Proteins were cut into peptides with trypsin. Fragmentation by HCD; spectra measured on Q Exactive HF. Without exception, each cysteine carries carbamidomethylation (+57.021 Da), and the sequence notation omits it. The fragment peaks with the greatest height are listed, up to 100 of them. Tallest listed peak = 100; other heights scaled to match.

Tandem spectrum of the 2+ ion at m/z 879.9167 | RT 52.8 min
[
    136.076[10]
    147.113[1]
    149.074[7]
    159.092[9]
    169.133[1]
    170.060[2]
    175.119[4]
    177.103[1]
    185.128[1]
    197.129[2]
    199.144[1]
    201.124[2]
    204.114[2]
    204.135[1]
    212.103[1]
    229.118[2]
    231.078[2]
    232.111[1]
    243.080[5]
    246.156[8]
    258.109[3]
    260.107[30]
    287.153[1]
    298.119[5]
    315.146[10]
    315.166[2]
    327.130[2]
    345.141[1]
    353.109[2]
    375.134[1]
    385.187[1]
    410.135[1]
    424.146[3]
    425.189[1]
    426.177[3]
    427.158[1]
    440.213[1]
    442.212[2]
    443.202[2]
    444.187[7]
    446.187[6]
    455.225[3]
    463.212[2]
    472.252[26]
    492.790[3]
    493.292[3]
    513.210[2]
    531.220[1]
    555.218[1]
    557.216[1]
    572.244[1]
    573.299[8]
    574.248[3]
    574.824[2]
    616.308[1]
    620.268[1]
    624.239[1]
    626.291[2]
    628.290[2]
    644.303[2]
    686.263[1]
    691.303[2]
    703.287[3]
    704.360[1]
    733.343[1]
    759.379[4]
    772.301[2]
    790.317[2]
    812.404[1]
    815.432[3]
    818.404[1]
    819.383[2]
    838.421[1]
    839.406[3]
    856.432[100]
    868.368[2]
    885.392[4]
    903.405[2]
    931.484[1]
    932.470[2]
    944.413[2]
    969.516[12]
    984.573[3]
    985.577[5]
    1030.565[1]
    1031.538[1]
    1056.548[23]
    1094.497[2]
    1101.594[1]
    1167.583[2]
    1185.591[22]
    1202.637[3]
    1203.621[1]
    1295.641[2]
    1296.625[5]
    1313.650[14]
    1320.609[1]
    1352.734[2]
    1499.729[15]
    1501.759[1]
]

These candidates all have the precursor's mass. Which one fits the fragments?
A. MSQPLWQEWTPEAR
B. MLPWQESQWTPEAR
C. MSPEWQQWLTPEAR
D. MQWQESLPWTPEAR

Result: D, MQWQESLPWTPEAR. Ion types: b and y; matched: 6 for A, 5 for B, 4 for C and 17 for D.

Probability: 99%
Labelled peaks: y7 (856.432), b2 (260.107), y4 (472.252), y9 (1056.548), y10 (1185.591), y12 (1499.729), y11 (1313.650), y8 (969.516), int QW (315.146), imm. W (159.092), y5 (573.299), y2 (246.156), int WQE (444.187), b3 (446.187), b2-NH3 (243.080), y11-NH3 (1296.625), y1 (175.119), b7-H2O (885.392), y6 (759.379), b5 (703.287), int QE (258.109), b4 (574.248), y4-NH3 (455.225), int WQE-H2O (426.177), y7-NH3 (839.406), b7 (903.405), b6 (790.317), y10-H2O (1167.583), int QWQ (443.202), y11-H2O (1295.641), int SL (201.124), int QES-H2O (327.130), int WQES (531.220), y7-H2O (838.421), int QWQE (572.244), b4-NH3 (557.216), a2 (232.111), int QES (345.141), int PWT (385.187), b5-NH3 (686.263)